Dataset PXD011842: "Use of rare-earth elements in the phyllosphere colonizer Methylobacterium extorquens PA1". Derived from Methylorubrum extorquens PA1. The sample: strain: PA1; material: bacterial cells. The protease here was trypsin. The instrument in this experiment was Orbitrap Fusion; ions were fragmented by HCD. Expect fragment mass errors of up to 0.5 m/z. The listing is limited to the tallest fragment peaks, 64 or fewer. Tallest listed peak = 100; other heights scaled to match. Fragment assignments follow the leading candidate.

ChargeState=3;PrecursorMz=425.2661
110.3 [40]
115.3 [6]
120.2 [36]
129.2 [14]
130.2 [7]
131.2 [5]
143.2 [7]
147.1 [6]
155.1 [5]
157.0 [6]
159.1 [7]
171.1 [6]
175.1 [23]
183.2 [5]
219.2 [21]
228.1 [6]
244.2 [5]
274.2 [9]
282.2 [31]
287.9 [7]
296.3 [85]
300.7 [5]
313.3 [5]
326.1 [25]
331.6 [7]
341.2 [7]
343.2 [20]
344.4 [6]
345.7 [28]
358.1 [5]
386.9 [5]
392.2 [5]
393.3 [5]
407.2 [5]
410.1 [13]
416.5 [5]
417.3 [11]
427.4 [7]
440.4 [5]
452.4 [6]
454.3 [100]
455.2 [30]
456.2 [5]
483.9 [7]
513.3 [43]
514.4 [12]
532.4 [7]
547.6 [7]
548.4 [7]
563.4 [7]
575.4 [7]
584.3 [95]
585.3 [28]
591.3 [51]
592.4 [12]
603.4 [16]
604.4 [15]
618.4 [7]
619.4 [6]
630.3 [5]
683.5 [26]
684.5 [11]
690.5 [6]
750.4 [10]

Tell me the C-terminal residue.
That is arginine (R).

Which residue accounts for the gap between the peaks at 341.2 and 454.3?
The interval measures 113.1 and matches leucine or isoleucine (L/I), residue mass 113.1.

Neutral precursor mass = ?
Taking the proton mass 1.00728 off the m/z and then multiplying by 3 gives 1272.776 Da.

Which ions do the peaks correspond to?
  171.1 b3^2
  175.1 y1
  296.3 b5^2
  313.3 a3
  326.1 y3-NH3
  341.2 b3
  343.2 y3
  345.7 b6^2
  410.1 b8^2
  454.3 b4
  455.2 b4 iso1
  513.3 y5
  514.4 y5 iso1
  584.3 y6
  585.3 y6 iso1
  591.3 b5
  592.4 b5 iso1
  683.5 y7
  684.5 y7 iso1
  690.5 b6

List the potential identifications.
RLALHVAGLPAR - 0.99

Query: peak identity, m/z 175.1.
m/z 175.1 is due to y1, that is, the last residue (R), charge 1+.

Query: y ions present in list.
y1, y3, y5, y6 and y7.